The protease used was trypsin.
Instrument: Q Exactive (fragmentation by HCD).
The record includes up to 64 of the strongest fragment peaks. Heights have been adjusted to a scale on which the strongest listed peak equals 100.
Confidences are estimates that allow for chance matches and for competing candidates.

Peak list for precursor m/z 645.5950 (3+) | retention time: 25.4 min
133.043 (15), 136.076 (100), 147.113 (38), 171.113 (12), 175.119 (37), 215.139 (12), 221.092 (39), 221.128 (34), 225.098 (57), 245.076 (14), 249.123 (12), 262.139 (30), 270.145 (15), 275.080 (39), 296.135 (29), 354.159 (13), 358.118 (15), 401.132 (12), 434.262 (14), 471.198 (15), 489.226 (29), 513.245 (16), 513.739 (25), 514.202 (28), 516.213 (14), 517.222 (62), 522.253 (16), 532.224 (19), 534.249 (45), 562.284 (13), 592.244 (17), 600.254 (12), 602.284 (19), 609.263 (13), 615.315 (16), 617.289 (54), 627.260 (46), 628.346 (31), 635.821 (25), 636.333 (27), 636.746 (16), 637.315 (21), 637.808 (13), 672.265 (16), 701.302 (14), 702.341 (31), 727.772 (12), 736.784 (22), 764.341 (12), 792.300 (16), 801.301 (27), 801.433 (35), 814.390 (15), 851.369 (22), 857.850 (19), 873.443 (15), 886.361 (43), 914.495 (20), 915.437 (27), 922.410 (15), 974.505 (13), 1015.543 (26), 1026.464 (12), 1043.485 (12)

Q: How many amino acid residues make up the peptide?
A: 17 amino acid residues.

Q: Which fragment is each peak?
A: y1 (147.113); y2 (262.139); y5 (562.284); y7 (764.341); y8 (851.369); y9 (922.410); y11^2+ (592.244); y12^2+ (672.265); y13^2+ (736.784); y14^2+ (801.301); y15^2+ (857.850); y16^2+ (886.361); b2 (221.092); y13-H2O^2+ (727.772); y14-H2O^2+ (792.300); imm(C(cam)) (133.043); imm(Y) (136.076)

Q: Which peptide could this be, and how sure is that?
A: YGLEEC(+57.02)TC(+57.02)ASSDGKDDK - firm, 99%